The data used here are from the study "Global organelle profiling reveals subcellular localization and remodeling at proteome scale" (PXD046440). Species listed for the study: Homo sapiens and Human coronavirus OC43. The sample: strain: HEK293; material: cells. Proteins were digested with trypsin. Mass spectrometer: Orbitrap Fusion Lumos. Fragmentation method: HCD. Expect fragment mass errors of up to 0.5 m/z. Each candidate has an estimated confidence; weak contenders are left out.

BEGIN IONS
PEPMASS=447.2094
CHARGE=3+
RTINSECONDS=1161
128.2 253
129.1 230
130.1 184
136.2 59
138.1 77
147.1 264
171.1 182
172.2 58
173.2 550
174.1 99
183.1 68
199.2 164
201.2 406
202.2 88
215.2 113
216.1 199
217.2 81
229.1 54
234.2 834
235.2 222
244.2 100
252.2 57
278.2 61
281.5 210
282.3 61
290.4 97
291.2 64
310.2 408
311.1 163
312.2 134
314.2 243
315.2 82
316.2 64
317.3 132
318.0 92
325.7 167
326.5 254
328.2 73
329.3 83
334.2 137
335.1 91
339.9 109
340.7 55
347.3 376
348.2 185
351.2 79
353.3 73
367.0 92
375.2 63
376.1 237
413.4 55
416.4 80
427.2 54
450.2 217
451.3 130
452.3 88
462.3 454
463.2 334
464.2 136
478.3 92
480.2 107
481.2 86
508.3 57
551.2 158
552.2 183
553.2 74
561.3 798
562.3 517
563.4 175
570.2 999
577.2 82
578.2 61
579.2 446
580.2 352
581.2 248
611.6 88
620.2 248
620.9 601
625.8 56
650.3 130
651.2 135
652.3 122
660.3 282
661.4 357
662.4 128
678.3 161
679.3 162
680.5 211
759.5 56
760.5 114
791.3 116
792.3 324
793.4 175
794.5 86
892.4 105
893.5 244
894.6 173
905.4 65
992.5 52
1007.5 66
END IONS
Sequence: FVSQVESDTGDR
Match probability: 90%
PTMs: none
Elemental formula: C55H86N16O23
Mass error: +0.9 ppm
Explained intensity: 12%
Bond coverage: 6 of 11
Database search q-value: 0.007
Precursor neutral mass: 1338.606 Da
Annotated peaks:
m/z 229.1: b2-H2O
m/z 325.7: y6++
m/z 334.2: b3
m/z 347.3: y3
m/z 462.3: b4
m/z 561.3: b5
m/z 650.3: y6
m/z 892.4: b8